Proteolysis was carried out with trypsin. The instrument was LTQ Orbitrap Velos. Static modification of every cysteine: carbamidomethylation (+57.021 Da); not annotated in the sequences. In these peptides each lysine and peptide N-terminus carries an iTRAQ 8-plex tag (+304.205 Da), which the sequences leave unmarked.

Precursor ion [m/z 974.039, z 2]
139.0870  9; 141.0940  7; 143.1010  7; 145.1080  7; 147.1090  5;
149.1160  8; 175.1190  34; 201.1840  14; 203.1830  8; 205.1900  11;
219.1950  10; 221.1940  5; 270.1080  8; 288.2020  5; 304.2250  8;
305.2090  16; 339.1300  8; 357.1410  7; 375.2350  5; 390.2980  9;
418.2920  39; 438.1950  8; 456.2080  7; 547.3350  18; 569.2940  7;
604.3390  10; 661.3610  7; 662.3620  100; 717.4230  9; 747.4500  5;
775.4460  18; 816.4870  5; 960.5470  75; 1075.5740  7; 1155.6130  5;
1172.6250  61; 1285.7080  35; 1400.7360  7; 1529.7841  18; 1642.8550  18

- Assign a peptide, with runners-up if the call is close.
  IEDIPDGSVIGTASLR (0.99)

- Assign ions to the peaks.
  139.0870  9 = unknown; 141.0940  7 = unknown; 143.1010  7 = unknown; 145.1080  7 = unknown; 147.1090  5 = unknown;
149.1160  8 = unknown; 175.1190  34 = y1; 201.1840  14 = unknown; 203.1830  8 = unknown; 205.1900  11 = unknown;
219.1950  10 = unknown; 221.1940  5 = unknown; 270.1080  8 = internal PDG; 288.2020  5 = y2; 304.2250  8 = unknown;
305.2090  16 = intact tag; 339.1300  8 = unknown; 357.1410  7 = internal PDGS; 375.2350  5 = y3; 390.2980  9 = a1;
418.2920  39 = b1; 438.1950  8 = unknown; 456.2080  7 = internal PDGSV; 547.3350  18 = b2; 569.2940  7 = internal PDGSVI;
604.3390  10 = y6; 661.3610  7 = unknown; 662.3620  100 = b3; 717.4230  9 = y7; 747.4500  5 = a4;
775.4460  18 = b4; 816.4870  5 = y8; 960.5470  75 = y10; 1075.5740  7 = y11; 1155.6130  5 = y12-NH3;
1172.6250  61 = y12; 1285.7080  35 = y13; 1400.7360  7 = b11; 1529.7841  18 = y15; 1642.8550  18 = unknown

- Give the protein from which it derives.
  Porphobilinogen deaminase, chloroplastic (PTTT1_LOCUS54484, A0A8J9TGU4), residues 125 to 140.

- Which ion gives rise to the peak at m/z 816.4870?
  mz=816.4870; ion=y8; description=the last 8 residues (VIGTASLR), charge 1+